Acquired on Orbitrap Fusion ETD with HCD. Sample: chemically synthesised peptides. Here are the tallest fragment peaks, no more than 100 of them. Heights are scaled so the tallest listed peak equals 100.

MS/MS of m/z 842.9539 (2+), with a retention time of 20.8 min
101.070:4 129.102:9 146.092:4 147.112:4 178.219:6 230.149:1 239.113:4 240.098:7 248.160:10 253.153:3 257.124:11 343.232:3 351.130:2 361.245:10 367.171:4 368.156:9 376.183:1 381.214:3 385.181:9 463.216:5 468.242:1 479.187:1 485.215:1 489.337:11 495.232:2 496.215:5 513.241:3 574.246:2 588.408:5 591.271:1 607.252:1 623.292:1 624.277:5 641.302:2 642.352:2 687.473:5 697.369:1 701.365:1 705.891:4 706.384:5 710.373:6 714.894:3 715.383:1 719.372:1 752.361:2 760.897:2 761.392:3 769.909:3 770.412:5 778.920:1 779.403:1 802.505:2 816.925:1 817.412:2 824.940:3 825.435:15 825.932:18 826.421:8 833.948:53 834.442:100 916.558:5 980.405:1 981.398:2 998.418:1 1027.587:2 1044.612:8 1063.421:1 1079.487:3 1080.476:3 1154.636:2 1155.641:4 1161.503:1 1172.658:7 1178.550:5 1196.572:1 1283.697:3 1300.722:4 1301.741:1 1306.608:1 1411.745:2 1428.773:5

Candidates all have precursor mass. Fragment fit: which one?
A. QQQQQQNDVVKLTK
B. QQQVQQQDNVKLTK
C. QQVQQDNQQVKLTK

Candidate A.

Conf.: 0.99
Assigned peaks: 147.112 [y1]; 248.160 [y2]; 361.245 [y3]; 489.337 [y4]; 588.408 [y5]; 687.473 [y6]; 802.505 [y7]; 916.558 [y8]; 1044.612 [y9]; 1172.658 [y10]; 1300.722 [y11]; 1428.773 [y12]; 714.894 [y12^2]; 778.920 [y13^2]; 257.124 [b2]; 385.181 [b3]; 513.241 [b4]; 641.302 [b5]; 998.418 [b8]; 1196.572 [b10]; 719.372 [b12^2]; 769.909 [b13^2]; 129.102 [y1-18]; 230.149 [y2-18]; 343.232 [y3-18]; 1027.587 [y9-17]; 1154.636 [y10-18]; 1155.641 [y10-17]; 1283.697 [y11-17]; 642.352 [y11-17^2]; 1411.745 [y12-17]; 705.891 [y12-18^2]; 706.384 [y12-17^2]; 770.412 [y13-17^2]; 239.113 [b2-18]; 240.098 [b2-17]; 367.171 [b3-18]; 368.156 [b3-17]; 495.232 [b4-18]; 496.215 [b4-17]; 623.292 [b5-18]; 624.277 [b5-17]; 980.405 [b8-18]; 981.398 [b8-17]; 1079.487 [b9-18]; 1080.476 [b9-17]; 1178.550 [b10-18]; 710.373 [b12-18^2]; 760.897 [b13-18^2]; 761.392 [b13-17^2]; 101.070 [a1]; 833.948 [p-18^2]; 834.442 [p-17^2]; 1301.741 [y11 iso1]